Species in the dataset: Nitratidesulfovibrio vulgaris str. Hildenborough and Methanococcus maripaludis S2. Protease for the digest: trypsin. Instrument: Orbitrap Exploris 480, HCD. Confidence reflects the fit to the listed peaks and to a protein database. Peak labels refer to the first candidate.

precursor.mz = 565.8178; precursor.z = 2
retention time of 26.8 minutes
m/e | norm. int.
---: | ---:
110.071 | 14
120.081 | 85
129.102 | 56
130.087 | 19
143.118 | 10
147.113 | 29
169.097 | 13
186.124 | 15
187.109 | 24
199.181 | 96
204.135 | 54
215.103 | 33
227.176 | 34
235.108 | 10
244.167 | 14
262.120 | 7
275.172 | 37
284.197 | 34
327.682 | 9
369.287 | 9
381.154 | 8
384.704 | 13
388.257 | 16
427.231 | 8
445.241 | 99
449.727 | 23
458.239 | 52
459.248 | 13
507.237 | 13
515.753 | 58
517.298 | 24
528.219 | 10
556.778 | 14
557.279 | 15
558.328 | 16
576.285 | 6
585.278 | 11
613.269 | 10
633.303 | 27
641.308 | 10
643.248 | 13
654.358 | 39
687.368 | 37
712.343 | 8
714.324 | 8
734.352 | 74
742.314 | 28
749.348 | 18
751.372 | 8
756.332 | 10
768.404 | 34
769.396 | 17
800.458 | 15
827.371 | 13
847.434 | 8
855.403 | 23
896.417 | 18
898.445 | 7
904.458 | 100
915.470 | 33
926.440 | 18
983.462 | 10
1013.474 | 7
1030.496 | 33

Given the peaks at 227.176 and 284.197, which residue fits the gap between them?
Spacing 57.021 -> glycine (G), residue mass 57.021.

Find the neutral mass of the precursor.
A neutral mass of 1129.621 Da follows from (m/z − 1.00728) × 2.

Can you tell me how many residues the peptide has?
The peptide has 12 residues.

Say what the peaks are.
y1+ +K at 147.113, y2+ +G at 204.135, y5+ +PGS at 445.241, y6+ +M at 576.285, y7+ +G at 633.303, y8+ +T at 734.352, y9+ +I at 847.434, y10+ +G at 904.458, b2+ +LI at 227.176, b3+ +G at 284.197, y1-H2O+ at 129.102, y1-NH3+ at 130.087, y2-H2O+ at 186.124, y2-NH3+ at 187.109, y5-H2O+ at 427.231, a2+ at 199.181

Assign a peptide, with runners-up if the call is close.
LIGITGMPGSGK
Confidence: 99%
Likely interfering peptide: KTFADEGFIEVNTPK [z=3] - y2+ at 244.167, y5+ at 558.328, y6+ at 687.368, b7+ at 749.348, y7+ at 800.458, b8+ at 896.417